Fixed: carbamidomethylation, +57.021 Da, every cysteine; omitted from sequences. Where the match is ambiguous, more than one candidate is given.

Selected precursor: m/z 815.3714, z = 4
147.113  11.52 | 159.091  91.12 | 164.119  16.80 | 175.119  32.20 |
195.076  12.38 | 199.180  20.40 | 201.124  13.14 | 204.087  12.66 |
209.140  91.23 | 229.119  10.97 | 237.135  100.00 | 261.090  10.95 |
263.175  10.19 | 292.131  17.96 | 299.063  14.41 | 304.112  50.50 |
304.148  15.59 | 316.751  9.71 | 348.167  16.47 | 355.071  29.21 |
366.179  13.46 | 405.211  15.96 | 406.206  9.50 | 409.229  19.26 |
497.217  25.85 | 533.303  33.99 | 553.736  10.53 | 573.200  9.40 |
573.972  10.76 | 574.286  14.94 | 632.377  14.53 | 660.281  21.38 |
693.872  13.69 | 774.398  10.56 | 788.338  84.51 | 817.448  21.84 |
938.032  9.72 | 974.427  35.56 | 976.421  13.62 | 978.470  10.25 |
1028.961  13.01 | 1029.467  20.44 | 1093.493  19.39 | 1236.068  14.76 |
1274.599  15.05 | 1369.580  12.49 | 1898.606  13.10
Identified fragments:
159.091,W immonium
175.119,y1
201.124,VE-CO internal
209.140,a2
229.119,VE internal
237.135,b2
261.090,EM internal
292.131,YQ internal
348.167,b3-H2O
366.179,b3
405.211,y3
409.229,y7++
497.217,b4
533.303,y4
632.377,y5
660.281,b5
788.338,b6
817.448,y7
974.427,b7
1093.493,y18++
1236.068,y20++
Best hit: HVEMYQWVETEESREYTEDGQVKTER
How sure: 99%
Modifications: none
Theoretical neutral mass: 3257.4571 Da
Intensity explained: 64%
Protein match: Transmembrane protein 43 (TMEM43, A0AAA9S182)
Measured neutral mass: 3257.456 Da

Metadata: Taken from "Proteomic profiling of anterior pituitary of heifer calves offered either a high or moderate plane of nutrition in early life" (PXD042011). Sample origin: Bos taurus. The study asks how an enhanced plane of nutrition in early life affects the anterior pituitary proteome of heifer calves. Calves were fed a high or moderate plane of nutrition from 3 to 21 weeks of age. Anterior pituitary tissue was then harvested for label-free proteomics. Experimental condition: material: anterior pituitary; time: 21 weeks of age. Proteolysis was carried out with trypsin. The mass spectrometer used was Q Exactive HF, with HCD as the fragmentation method.